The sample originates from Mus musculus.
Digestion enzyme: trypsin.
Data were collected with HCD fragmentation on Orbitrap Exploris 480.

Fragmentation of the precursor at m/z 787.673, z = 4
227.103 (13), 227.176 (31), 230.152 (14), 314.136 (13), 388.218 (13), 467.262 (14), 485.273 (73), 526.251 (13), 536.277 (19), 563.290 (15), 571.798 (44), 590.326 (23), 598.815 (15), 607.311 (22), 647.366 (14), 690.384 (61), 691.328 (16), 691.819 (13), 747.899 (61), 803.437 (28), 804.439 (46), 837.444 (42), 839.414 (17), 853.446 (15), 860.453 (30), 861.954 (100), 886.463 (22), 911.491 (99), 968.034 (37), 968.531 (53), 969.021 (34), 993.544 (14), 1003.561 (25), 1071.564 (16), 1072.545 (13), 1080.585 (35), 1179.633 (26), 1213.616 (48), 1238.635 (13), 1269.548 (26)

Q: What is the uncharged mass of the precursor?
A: Neutral mass: 3146.663 Da; formula: (m/z − 1.00728) × 4.

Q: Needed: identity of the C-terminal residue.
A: K, that is, lysine.

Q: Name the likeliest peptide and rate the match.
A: KTPESFLGPNAALVDLDSLVSRPGPTPPGSK [near certain]

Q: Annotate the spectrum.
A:
int(PE)	227.103
b2	230.152
int(PES)	314.136
y4	388.218
y5-H2O	467.262
y5	485.273
b5-NH3	526.251
b10^2	536.277
b11-NH3^2	563.290
b11^2	571.798
y12^2	590.326
b12^2	607.311
y14^2	690.384
y15^2	747.899
b7	803.437
y16^2	804.439
y9	837.444
y17-NH3^2	853.446
b8	860.453
y17^2	861.954
y18^2	911.491
y19^2	968.034
y19^2 isotope	968.531
y10	993.544
y20^2	1003.561
b10	1071.564
y11	1080.585
y12	1179.633
b12	1213.616

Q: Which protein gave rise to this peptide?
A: Epsin-1 (Epn1, Q80VP1), residues 468 to 498.